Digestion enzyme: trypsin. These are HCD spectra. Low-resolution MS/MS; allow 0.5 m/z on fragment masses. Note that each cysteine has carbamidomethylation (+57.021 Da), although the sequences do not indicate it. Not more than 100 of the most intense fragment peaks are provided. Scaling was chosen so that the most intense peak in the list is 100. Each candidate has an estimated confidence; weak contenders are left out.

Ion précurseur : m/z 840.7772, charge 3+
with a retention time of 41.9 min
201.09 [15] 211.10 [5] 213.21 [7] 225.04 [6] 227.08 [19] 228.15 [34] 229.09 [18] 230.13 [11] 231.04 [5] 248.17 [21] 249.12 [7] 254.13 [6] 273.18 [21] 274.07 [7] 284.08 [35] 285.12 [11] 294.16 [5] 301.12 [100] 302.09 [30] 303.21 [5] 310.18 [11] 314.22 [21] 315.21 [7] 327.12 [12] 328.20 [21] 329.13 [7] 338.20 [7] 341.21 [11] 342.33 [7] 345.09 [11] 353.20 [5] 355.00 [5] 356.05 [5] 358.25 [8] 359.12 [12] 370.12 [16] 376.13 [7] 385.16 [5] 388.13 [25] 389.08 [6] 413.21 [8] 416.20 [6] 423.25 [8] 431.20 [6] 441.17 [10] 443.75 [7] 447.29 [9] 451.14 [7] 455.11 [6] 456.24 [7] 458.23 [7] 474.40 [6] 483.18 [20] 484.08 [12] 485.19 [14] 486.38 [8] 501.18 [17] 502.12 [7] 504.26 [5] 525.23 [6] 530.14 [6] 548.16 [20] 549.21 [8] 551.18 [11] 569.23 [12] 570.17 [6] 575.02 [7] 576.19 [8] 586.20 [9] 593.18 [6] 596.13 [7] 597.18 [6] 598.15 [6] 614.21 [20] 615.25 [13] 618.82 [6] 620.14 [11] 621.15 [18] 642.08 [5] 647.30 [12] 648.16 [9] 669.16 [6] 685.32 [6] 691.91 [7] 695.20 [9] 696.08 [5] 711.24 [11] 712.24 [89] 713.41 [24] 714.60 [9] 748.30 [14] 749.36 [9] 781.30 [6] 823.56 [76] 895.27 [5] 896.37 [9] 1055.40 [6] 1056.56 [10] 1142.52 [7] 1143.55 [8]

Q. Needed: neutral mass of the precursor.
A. Neutral mass = 3 × (m/z − 1.00728) = 2519.310 Da.

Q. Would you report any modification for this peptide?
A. No, none.

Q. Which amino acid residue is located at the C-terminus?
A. Residue: lysine (K).

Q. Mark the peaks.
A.
ion	m/z
y2	248.17
y3	376.13
y4	447.29
y5	548.16
y6	647.30
y7	748.30
y9	1055.40
y10	1142.52
y11 2+	620.14
b2	301.12
b3	388.13
b4	501.18
b5	614.21
y3-H2O	358.25
y3-NH3	359.12
b3-H2O	370.12
b4-H2O	483.18
b7-H2O	823.56
a2	273.18
b3 isotope	389.08
b4 isotope	502.12
y5 isotope	549.21
y7 isotope	749.36

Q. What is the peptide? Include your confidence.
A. YHSLIVKPETLPSCFTVTAQTK (near certain)

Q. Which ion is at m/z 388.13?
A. m/z 388.13 is identified as b3, representing the first 3 residues (YHS), charge 1+.